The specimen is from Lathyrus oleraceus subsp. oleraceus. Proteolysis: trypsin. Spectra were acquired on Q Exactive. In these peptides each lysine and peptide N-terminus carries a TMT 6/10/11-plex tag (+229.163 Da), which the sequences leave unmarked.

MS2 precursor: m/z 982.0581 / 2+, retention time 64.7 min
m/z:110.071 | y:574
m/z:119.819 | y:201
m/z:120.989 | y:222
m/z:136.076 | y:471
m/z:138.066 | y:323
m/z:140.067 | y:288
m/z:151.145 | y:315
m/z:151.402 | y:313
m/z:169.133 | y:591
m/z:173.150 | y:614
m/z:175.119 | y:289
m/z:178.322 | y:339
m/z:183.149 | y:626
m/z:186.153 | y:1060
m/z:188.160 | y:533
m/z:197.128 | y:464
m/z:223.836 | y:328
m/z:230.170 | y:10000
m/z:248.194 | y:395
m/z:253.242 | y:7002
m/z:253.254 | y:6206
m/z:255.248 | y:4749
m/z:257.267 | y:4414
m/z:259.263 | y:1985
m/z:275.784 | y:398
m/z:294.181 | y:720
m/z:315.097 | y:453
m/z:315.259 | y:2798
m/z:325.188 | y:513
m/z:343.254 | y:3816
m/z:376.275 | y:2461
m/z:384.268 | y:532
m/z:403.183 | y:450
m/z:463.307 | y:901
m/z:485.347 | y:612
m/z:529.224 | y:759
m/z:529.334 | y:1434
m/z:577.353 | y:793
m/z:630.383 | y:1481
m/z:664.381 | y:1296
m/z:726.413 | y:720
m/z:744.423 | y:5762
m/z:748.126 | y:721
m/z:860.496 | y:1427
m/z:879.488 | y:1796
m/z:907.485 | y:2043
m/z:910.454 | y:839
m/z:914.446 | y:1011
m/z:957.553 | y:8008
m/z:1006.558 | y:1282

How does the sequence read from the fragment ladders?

Precursor m/z 982.0581, charge 2+, neutral mass 1962.102 Da.

y ladder from the C-terminus, baseline water + proton = 19.018:
y1 376.275: +357.257 = K(+229.16)
y2 463.307: +87.032 = S
y3 577.353: +114.046 = N
y4 664.381: +87.028 = S
y6 860.496: +196.115 = a gap that fits P + V (order open)
y7 957.553: +97.057 = P
From the last y ion up to MH+: 1005.56 = a gap that this step does not resolve

b series, N-terminal end first, starting from the mass of a proton (1.007):
b1 343.254: +342.247 = L/I with the terminal +229.16
b2 529.334: +186.080 = W
b3 630.383: +101.049 = T
b4 744.423: +114.040 = N
b5 907.485: +163.062 = Y
b6 1006.558: +99.073 = V

Putting the steps together: LWTNYVP[196.115 Da]SNSK. This is not a full sequence. Any L could be I.

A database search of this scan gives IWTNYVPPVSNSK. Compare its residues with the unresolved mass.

The gap of 196.115 is PV, calculated 196.121.
The peptide's calculated mass is 1962.098 Da.

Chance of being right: 99%
Assigned peaks: 376.28 is y1 +K, 463.31 is y2 +S, 577.35 is y3 +N, 664.38 is y4 +S, 860.50 is y6 +PV, 957.55 is y7 +P, 343.25 is b1 +I, 529.33 is b2 +W, 630.38 is b3 +T, 744.42 is b4 +N, 907.49 is b5 +Y, 1006.56 is b6 +V, 726.41 is b4-H2O, 315.26 is a1, 879.49 is a5, 169.13 is internal VP-CO, 197.13 is internal VP, 294.18 is internal VPP, 136.08 is immonium Y, 230.17 is whole tag